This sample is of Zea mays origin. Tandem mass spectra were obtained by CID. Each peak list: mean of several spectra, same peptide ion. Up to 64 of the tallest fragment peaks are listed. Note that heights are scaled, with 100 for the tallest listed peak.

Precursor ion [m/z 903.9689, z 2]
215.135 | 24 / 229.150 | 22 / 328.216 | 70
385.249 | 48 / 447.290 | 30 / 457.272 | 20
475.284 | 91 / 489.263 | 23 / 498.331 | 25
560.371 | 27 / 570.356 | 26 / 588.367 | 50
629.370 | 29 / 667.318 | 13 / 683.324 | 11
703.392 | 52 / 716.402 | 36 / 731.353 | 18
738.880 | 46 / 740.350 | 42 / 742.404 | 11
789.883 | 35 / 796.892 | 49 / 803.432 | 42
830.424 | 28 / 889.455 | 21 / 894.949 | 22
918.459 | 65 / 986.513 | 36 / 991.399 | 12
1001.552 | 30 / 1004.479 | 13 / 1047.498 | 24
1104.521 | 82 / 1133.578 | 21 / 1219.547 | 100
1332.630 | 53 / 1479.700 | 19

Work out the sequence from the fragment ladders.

The precursor is at m/z 903.9689, its charge is 2+, and its neutral mass is 1805.923 Da.

Start at 19.018 (water plus a proton) and follow the y series from the C-terminus:
y2 229.150: +210.132 = a gap, perhaps L/I + P
y3 385.249: +156.099 = R
y4 498.331: +113.082 = L/I
y5 629.370: +131.039 = M
y6 716.402: +87.032 = S
y7 803.432: +87.030 = S
y8 918.459: +115.027 = D
y9 1047.498: +129.039 = E
y10 1104.521: +57.023 = G
y11 1219.547: +115.026 = D
y12 1332.630: +113.083 = L/I
y13 1479.700: +147.070 = F
Gap between the last y ion and the whole peptide (MH+): 327.23 = a gap that this step does not resolve

Start at 1.007 (a proton) and follow the b series from the N-terminus:
b2 215.135: +214.128 = a gap, perhaps L/I + T
b3 328.216: +113.081 = L/I
b4 475.284: +147.068 = F
b5 588.367: +113.083 = L/I
b6 703.392: +115.025 = D
b(n) 889.455: +186.063 = a gap, perhaps W, or A + D, or E + G
b(n) 1004.479: +115.024 = D

Sequence with mass gaps: <214.128>LFLDGEDSSMLR<210.132>. I and L are not distinguished.

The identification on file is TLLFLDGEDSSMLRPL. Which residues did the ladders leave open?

TL weighs 214.132, for the gap of 214.128.
PL weighs 210.137, for the gap of 210.132.
Total: 1805.923 Da calculated, 1805.923 Da from the precursor.

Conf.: 99%
Ion assignments: 229.150 (y2 +PL), 385.249 (y3 +R), 498.331 (y4 +L), 629.370 (y5 +M), 716.402 (y6 +S), 803.432 (y7 +S), 918.459 (y8 +D), 1047.498 (y9 +E), 1104.521 (y10 +G), 1219.547 (y11 +D), 1332.630 (y12 +L), 1479.700 (y13 +F), 740.350 (y13^2), 796.892 (y14^2 +L), 215.135 (b2 +TL), 328.216 (b3 +L), 475.284 (b4 +F), 588.367 (b5 +L), 703.392 (b6 +D), 889.455 (b8 +GE), 1004.479 (b9 +D), 789.883 (b14^2), 731.353 (y13-H2O^2), 457.272 (b4-H2O), 570.356 (b5-H2O), 742.404 (b7-H2O), 447.290 (a4), 560.371 (a5), 894.949 (prec-H2O^2), 489.263 (int. LFLD)